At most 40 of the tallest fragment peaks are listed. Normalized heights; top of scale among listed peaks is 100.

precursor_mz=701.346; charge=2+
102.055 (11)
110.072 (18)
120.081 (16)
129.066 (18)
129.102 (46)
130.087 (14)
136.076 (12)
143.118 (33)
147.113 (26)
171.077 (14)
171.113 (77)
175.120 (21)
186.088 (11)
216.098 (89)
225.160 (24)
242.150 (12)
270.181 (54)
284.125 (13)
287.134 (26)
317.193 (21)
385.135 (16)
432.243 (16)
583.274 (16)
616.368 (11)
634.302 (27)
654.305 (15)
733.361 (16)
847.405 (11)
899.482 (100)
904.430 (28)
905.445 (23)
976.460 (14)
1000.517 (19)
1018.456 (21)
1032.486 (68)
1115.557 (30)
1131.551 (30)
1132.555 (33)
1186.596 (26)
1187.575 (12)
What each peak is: y1 +K (147.113) | y4 +N(deam)AV (432.243) | y6 +AL (616.368) | y9 +PAD (899.482) | y10 +T (1000.517) | y11 +D (1115.557) | y12 +A (1186.596) | b2 +TN (216.098) | b3 +A (287.134) | y1-H2O (129.102) | y1-NH3 (130.087) | b4-NH3 (385.135) | int. PAD (284.125) | int. PADALN(deam) (583.274)
Peptide matches:
1. TNADTPADALN(deam)AVK, highly likely
Modifications: deamidation on N11
Formula: C58H96N16O24
Calculated monoisotopic mass: 1400.6783 Da
Bonds covered: 7 of 13
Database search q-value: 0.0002
From protein: Pyruvate, phosphate dikinase (ppdK, B0MAG9)
Observed mass: 1400.677 Da
Order taken from the database: T1-N2, P6-D8, A9-L10, N11-V13

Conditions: The study's record names Anaerostipes caccae and Pseudoramibacter alactolyticus. The sample: material: cells; time: mid-exponential phase. Digestion: trypsin. Instrument = Q Exactive; fragmentation = HCD.